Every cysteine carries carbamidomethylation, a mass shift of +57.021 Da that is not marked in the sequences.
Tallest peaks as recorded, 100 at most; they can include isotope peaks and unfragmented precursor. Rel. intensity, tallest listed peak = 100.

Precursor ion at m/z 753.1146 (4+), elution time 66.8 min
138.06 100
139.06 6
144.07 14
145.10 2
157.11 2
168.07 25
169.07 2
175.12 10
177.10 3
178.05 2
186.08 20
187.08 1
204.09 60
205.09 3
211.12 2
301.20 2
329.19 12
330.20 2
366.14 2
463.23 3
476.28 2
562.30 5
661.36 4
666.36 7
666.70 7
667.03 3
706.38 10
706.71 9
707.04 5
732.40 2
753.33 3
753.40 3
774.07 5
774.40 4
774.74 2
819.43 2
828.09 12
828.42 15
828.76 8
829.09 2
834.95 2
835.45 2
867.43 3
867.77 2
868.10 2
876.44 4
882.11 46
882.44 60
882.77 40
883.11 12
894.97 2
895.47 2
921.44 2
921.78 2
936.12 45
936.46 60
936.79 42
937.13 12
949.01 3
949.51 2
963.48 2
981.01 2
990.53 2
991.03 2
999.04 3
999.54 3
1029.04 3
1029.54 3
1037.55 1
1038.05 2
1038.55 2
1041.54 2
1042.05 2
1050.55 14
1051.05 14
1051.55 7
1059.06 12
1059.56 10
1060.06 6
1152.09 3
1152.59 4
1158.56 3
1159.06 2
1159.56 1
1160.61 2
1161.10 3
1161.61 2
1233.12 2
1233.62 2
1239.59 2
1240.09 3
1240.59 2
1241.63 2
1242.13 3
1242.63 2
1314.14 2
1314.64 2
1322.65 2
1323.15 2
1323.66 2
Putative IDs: {"TARPPLREQQFN(+1095.40)STIR": "90%"}
Modifications: an N-glycan of composition HexNAc3Hex3 on N12
Theoretical neutral mass: 3008.4197 Da
Error: +3.2 ppm
Backbone bonds with an ion: 3 of 15
Observed mass: 3008.429 Da
Labelled peaks: y1 (175.12), y4 (476.28), b3 (329.19), y1-H2O (157.11), b10-NH3 (1160.61), a2 (145.10), a3 (301.20), HexNAc fragment oxonium (138.06), HexNAc fragment oxonium (144.07), HexNAc-2H2O oxonium (168.07), HexNAc-H2O oxonium (186.08), HexNAc oxonium (204.09), HexHexNAc oxonium (366.14), Y1^3 (706.38), Y2^3 (774.07), Y3^3 (828.09), Y4^3 (882.11), Y5^3 (936.12), Y1^2 (1059.06), Y3^2 (1241.63), Y4^2 (1322.65), HexNAc fragment oxonium 13C (139.06), HexNAc-2H2O oxonium 13C (169.07), HexNAc-H2O oxonium 13C (187.08), HexNAc oxonium 13C (205.09), b3 13C (330.20), Y1^3 13C (706.71), Y1^3 13C2 (707.04), Y2^3 13C (774.40), Y2^3 13C2 (774.74), Y3^3 13C (828.42), Y3^3 13C2 (828.76), Y3^3 13C3 (829.09), Y4^3 13C (882.44), Y4^3 13C2 (882.77), Y4^3 13C3 (883.11), Y5^3 13C (936.46), Y5^3 13C2 (936.79), Y5^3 13C3 (937.13), Y1^2 13C (1059.56), Y1^2 13C2 (1060.06), b10-NH3 13C (1161.61), Y3^2 13C (1242.13), Y3^2 13C2 (1242.63), Y4^2 13C (1323.15), Y4^2 13C2 (1323.66)

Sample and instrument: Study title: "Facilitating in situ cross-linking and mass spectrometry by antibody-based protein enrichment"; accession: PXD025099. Sampled organism(s): Homo sapiens. Experimental condition: material: cells; treatment: in situ cross-linking with DSS; extract: anti-CCT antibody immunoprecipitation. Enzymatic digestion was performed using trypsin. Tandem mass spectra were obtained on Q Exactive HF by means of HCD fragmentation.